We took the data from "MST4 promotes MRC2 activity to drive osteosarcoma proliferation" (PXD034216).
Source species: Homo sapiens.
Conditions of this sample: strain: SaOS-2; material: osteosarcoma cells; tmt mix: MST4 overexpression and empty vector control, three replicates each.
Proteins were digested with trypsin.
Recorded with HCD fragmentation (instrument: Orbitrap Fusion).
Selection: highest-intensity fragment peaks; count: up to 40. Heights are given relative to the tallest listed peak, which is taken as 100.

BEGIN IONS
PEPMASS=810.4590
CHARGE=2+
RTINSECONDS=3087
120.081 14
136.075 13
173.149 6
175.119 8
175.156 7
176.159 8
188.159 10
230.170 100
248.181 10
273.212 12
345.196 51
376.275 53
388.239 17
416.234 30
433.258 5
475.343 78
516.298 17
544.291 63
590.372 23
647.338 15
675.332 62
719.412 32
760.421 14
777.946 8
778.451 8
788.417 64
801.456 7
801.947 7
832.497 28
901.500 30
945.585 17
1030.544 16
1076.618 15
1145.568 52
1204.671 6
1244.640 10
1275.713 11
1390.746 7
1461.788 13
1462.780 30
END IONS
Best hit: (tmt)-DAQMLIEDVK(tmt)
How sure: 99%
Not ruled out: none close
Chemical formula: C65[13C]8H124N14[15N]2O22S | Mass error: +1.8 ppm | Share of listed intensity explained: 84% | Bonds covered: 9 of 9 | From protein: Transcription elongation factor SPT6 (SUPT6H, Q7KZ85) | Position in protein: 856-865 | Species: Homo sapiens | Neutral mass: 1618.903 Da
Matched peaks: {"230.170": "whole tag", "345.196": "b1", "376.275": "y1", "388.239": "a2", "416.234": "b2", "475.343": "y2", "516.298": "a3", "544.291": "b3", "590.372": "y3", "647.338": "a4", "675.332": "b4", "719.412": "y4", "760.421": "a5", "788.417": "b5", "801.456": "precursor-H2O++", "801.947": "precursor-NH3++", "832.497": "y5", "901.500": "b6", "945.585": "y6", "1030.544": "b7", "1076.618": "y7", "1145.568": "b8", "1204.671": "y8", "1244.640": "b9", "1275.713": "y9"}